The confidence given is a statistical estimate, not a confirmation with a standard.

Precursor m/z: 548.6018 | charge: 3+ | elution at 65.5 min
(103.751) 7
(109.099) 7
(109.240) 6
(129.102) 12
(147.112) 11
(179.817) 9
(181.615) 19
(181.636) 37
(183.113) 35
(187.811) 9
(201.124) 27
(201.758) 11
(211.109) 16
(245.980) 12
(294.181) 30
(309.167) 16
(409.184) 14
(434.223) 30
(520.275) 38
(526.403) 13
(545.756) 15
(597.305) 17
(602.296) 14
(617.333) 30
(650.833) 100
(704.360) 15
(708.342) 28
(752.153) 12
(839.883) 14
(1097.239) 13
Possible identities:
- EVDPLRDDSPPEFK - almost certain, 99%
Chemical formula: C72H110N18O26
Calculated monoisotopic mass: 1642.7839 Da
Explained intensity: 62%
Cleavages seen: 9 of 13
Precursor neutral mass: 1642.784 Da
Residues whose order the peaks leave open: E1-V2, R6-D8, P11-E12
Fragment annotation:
(103.751) 7 <?>
(109.099) 7 <?>
(109.240) 6 <?>
(129.102) 12 <y1-H2O>
(147.112) 11 <y1>
(179.817) 9 <?>
(181.615) 19 <?>
(181.636) 37 <?>
(183.113) 35 <?>
(187.811) 9 <?>
(201.124) 27 <a2>
(201.758) 11 <?>
(211.109) 16 <b2-H2O>
(245.980) 12 <?>
(294.181) 30 <y2>
(309.167) 16 <y5^2>
(409.184) 14 <?>
(434.223) 30 <y11^3>
(520.275) 38 <y4>
(526.403) 13 <?>
(545.756) 15 <y9^2>
(597.305) 17 <?>
(602.296) 14 <y10^2>
(617.333) 30 <y5>
(650.833) 100 <y11^2>
(704.360) 15 <y6>
(708.342) 28 <y12^2>
(752.153) 12 <?>
(839.883) 14 <?>
(1097.239) 13 <?>

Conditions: Sample source (organism): Arabidopsis thaliana. Recorded for this sample: genotype: DCS1 overexpression (YFP tag); treatment: immunoprecipitation bait DCS1 (YFP tag). Digestion was done with trypsin. Instrument: Orbitrap Fusion (fragmentation by HCD).